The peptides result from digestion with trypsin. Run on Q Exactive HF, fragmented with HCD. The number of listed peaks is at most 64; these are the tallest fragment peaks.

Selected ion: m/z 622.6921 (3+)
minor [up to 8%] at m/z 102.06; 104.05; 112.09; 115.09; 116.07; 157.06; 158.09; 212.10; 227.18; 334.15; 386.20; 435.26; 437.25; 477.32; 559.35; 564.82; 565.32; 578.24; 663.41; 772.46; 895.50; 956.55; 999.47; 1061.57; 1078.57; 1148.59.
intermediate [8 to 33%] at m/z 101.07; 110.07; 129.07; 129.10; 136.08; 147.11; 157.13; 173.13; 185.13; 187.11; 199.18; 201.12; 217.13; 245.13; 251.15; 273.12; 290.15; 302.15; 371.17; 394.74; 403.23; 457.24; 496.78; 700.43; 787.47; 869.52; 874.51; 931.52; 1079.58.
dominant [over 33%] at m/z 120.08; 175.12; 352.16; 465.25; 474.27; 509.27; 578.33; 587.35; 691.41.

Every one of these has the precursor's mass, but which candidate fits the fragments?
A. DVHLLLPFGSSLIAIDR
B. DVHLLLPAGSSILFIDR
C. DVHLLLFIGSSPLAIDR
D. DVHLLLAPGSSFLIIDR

A fits best.

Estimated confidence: very strong, 99%
Fragment ions: y(1) = 175.12, y(2) = 290.15, y(3) = 403.23, y(4) = 474.27, y(5) = 587.35, y(6) = 700.43, y(7) = 787.47, y(8) = 874.51, y(9) = 931.52, b(3) = 352.16, b(4) = 465.25, b(5) = 578.33, b(6) = 691.41, b(7)^2 = 394.74, b(9)^2 = 496.78, b(10) = 1079.58, y(1)-17 = 158.09, y(2)-17 = 273.12, y(3)-17 = 386.20, y(4)-17 = 457.24, b(3)-18 = 334.15, b(10)-18 = 1061.57, a(2) = 187.11, a(4) = 437.25, IA-28 internal = 157.13, SL-28 internal = 173.13, IA internal = 185.13, LL-28 internal = 199.18, SL internal = 201.12, PF-28 internal = 217.13, LL internal = 227.18, PF internal = 245.13, HL internal = 251.15, PFG internal = 302.15, HLLL internal = 477.32, immonium H = 110.07, immonium R-17 = 112.09, immonium F = 120.08